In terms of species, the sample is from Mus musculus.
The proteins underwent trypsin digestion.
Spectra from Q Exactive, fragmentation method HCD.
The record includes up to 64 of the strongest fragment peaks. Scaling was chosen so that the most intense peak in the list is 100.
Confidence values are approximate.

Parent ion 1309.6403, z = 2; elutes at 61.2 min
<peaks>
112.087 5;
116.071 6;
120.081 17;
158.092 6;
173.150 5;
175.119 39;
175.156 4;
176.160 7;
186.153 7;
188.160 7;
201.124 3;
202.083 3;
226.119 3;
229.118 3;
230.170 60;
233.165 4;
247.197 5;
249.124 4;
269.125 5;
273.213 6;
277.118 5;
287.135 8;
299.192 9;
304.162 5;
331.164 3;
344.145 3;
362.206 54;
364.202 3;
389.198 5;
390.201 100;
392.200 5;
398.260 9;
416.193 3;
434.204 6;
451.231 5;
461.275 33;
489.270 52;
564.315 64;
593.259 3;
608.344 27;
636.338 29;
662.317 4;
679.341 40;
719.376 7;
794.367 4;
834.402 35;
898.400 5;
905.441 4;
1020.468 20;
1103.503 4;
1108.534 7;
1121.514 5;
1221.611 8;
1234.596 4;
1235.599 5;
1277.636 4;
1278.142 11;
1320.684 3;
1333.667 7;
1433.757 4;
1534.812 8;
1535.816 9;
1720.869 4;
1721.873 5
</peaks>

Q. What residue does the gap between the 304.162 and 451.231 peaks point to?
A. Subtraction gives 147.069, which matches the residue mass of phenylalanine (F) (147.068).

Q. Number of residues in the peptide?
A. Its length is 20 residues.

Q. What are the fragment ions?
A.
  175.119 y1+ +R
  304.162 y2+ +E
  451.231 y3+ +F
  564.315 y4+ +L
  679.341 y5+ +D
  794.367 y6+ +D
  1108.534 y9+ +SNI
  1221.611 y10+ +L
  1320.684 y11+ +V
  1433.757 y12+ +L
  1534.812 y13+ +T
  1720.869 y15+ +AD
  390.201 b1+ +[+229.1629]-C[+57.0215]
  489.270 b2+ +V
  636.338 b3+ +F
  898.400 b5+ +M[+15.9949]D
  158.092 y1-NH3+
  287.135 y2-NH3+
  434.204 y3-NH3+
  662.317 y5-NH3+
  719.376 b4-CH4SO+
  834.402 b5-CH4SO+
  905.441 b6-CH4SO+
  1020.468 b7-CH4SO+
  1121.514 b8-CH4SO+
  1234.596 b9-CH4SO+
  1333.667 b10-CH4SO+
  362.206 a1+
  461.275 a2+
  608.344 a3+
  1277.636 prec-CH4SO++
  201.124 internal LS
  202.083 internal SN
  229.118 internal ID
  249.124 internal FE-CO
  277.118 internal FE
  344.145 internal IDD
  112.087 Imm-R-NH3
  120.081 Imm-F
  230.170 tag ion
  1235.599 b9-CH4SO+ iso1
  1278.142 prec-CH4SO++ iso1
  1535.816 y13+ iso1
  1721.873 y15+ iso1

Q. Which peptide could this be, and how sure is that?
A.
1. [+229.1629]-C[+57.0215]VFM[+15.9949]DADTLVLSNIDDLFER | 0.99

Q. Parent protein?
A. Glycogenin-1 (Gyg1, Q9R062), residues 98 to 117.